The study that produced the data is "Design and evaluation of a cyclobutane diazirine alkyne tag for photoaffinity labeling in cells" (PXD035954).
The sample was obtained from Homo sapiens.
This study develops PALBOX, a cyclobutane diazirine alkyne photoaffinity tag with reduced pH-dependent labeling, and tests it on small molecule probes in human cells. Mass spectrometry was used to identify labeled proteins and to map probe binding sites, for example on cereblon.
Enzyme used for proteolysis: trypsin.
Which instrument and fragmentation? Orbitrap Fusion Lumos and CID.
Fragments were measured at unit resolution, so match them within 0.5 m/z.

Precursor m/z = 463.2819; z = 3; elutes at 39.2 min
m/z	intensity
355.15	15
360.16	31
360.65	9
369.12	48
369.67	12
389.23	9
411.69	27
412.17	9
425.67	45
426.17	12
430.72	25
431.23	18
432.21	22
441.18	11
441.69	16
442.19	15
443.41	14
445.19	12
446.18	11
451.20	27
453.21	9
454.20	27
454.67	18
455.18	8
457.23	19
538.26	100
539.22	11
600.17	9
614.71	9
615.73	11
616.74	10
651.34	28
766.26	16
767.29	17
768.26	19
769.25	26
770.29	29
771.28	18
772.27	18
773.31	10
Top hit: (+304.21)-HASHISK(+304.21), 95%
Mods: a TMTpro tag on the N-terminus and a TMTpro tag on K7
Chemical formula: C49[13C]14H104N14[15N]4O16
Theoretical neutral mass: 1386.8229 Da
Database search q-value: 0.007
Protein: Poly [ADP-ribose] polymerase 1 (PARP1, P09874)
Position in protein: 934-940
Order taken from the database: A2-S3
Fragment annotation: y1 451.20; y2 538.26; y3 651.34; b1 442.19; b3 600.17; b4²⁺ 369.12; b5²⁺ 425.67; b4-H2O²⁺ 360.16; y2 13C 539.22